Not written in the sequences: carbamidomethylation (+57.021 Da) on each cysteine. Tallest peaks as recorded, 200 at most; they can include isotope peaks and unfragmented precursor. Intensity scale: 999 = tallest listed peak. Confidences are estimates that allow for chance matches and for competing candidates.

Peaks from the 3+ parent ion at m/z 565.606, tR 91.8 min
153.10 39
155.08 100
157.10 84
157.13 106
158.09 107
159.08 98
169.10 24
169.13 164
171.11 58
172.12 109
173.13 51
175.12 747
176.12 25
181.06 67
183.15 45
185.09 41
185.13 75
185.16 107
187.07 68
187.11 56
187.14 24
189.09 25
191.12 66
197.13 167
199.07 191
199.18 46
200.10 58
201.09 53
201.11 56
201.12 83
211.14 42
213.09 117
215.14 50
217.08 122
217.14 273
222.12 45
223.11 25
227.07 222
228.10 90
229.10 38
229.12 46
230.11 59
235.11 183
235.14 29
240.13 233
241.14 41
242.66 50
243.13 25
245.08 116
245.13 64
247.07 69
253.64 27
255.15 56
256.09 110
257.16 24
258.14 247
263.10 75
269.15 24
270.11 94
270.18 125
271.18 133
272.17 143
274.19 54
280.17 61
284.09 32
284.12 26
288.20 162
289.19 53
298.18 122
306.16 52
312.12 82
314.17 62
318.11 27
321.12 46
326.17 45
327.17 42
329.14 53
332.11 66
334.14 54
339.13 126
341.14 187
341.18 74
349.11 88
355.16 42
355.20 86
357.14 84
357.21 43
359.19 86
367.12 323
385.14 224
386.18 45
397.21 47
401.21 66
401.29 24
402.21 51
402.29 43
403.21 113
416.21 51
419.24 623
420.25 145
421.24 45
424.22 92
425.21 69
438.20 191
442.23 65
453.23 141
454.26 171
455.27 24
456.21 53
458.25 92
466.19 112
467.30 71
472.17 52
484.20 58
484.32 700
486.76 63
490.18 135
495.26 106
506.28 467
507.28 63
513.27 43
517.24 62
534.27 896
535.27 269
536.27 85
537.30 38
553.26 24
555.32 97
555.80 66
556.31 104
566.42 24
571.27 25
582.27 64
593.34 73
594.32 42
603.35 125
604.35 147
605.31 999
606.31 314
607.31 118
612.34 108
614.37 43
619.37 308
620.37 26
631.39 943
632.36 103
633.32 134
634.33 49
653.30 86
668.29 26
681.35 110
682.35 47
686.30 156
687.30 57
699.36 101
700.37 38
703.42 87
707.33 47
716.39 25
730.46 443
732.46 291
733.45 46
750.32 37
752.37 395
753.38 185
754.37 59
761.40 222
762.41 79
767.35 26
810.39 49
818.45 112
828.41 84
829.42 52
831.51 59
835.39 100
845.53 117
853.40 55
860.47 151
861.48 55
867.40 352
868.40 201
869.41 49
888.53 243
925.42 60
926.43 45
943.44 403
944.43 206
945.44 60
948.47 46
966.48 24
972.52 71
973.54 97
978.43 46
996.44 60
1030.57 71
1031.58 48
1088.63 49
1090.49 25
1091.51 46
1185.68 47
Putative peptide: KEPVTGSEDFADMLR (prob. 0.99)
Modified residues: none | Calculated monoisotopic mass: 1693.7981 Da | Explained intensity: 38% | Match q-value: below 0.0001 | Species: Ruegeria pomeroyi | Measured neutral mass: 1693.796 Da | Residues whose order the peaks leave open: K1-E2
Peak annotations: 158.09 = y1-NH3 | 169.10 = b3-H2O++ | 175.12 = y1 | 176.12 = y1 iso1 | 240.13 = b2-H2O | 241.14 = b2-H2O iso1 | 258.14 = b2 | 269.15 = b5-H2O++ | 271.18 = y2-NH3 | 280.17 = internal PVT-H2O | 288.20 = y2 | 298.18 = internal PVT | 318.11 = internal ADM | 326.17 = internal EPV | 332.11 = internal SED | 334.14 = internal DFA | 341.18 = b7-H2O++ | 355.20 = b3 | 402.21 = y3-NH3 | 419.24 = y3 | 420.25 = y3 iso1 | 442.23 = internal PVTGS | 454.26 = b4 | 517.24 = y4-NH3 | 534.27 = y4 | 535.27 = y4 iso1 | 536.27 = y4 iso2 | 537.30 = b5-H2O | 555.32 = b5 | 571.27 = internal PVTGSE | 594.32 = b6-H2O | 605.31 = y5 | 606.31 = y5 iso1 | 607.31 = y5 iso2 | 612.34 = b6 | 681.35 = b7-H2O | 682.35 = b7-H2O iso1 | 699.36 = b7 | 700.37 = b7 iso1 | 752.37 = y6 | 753.38 = y6 iso1 | 810.39 = b8-H2O | 828.41 = b8 | 829.42 = b8 iso1 | 867.40 = y7 | 868.40 = y7 iso1 | 869.41 = y7 iso2 | 925.42 = b9-H2O | 926.43 = b9-H2O iso1 | 943.44 = b9 | 944.43 = b9 iso1 | 945.44 = b9 iso2 | 978.43 = y8-H2O | 996.44 = y8
Further peaks fit a co-eluting peptide: VGLVETLEAAK (2+), giving 157.10 = b2 | 270.18 = b3 | 289.19 = y3 | 632.36 = y6 | 761.40 = y7 | 860.47 = y8 | 1030.57 = y10

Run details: Organisms in this study: Alteromonas macleodii and Ruegeria pomeroyi DSS-3. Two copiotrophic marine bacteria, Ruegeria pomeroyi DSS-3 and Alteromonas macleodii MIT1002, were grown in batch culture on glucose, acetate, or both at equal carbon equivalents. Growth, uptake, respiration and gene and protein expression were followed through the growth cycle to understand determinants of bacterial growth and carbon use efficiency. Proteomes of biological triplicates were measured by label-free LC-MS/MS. Sample conditions: strain: DSS-3; material: cells; medium: acetate. The protease here was trypsin. The spectra were recorded on Orbitrap Fusion.